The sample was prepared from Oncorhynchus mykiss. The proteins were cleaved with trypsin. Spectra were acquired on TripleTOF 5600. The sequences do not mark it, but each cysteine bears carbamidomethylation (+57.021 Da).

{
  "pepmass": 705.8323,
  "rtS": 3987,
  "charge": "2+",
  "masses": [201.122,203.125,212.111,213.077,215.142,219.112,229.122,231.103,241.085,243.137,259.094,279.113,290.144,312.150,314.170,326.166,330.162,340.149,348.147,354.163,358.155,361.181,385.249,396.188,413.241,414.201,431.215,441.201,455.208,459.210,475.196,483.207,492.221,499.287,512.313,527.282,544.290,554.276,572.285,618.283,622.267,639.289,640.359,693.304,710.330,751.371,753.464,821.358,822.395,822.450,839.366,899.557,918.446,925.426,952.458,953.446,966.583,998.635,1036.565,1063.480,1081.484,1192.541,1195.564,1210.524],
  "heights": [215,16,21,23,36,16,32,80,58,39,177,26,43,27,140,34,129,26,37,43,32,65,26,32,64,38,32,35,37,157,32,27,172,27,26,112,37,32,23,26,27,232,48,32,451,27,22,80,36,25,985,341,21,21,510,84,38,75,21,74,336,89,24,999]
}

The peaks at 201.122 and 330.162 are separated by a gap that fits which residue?
The gap is 129.040, which matches glutamate (E), residue mass 129.043.

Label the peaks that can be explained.
290.144 (y(2)), 361.181 (y(3)), 492.221 (y(4)), 639.289 (y(5)), 710.330 (y(6)), 839.366 (y(7)), 952.458 (y(8)), 1081.484 (y(9)), 1210.524 (y(10)), 201.122 (b(2)), 330.162 (b(3)), 459.210 (b(4)), 572.285 (b(5)), 475.196 (y(4)-NH3), 622.267 (y(5)-NH3), 693.304 (y(6)-NH3), 821.358 (y(7)-H2O), 1063.480 (y(9)-H2O), 1192.541 (y(10)-H2O), 312.150 (b(3)-H2O), 441.201 (b(4)-H2O), 554.276 (b(5)-H2O), 219.112 (int AF), 279.113 (int FM), 314.170 (int IEA)

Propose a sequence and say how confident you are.
  TVEEIEAFMADR - 0.99

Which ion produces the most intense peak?
The m/z 1210.524 peak is y(10), meaning the last 10 residues (EEIEAFMADR), charge 1+.

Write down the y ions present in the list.
y2, y3, y4, y5, y6, y7, y8, y9 and y10.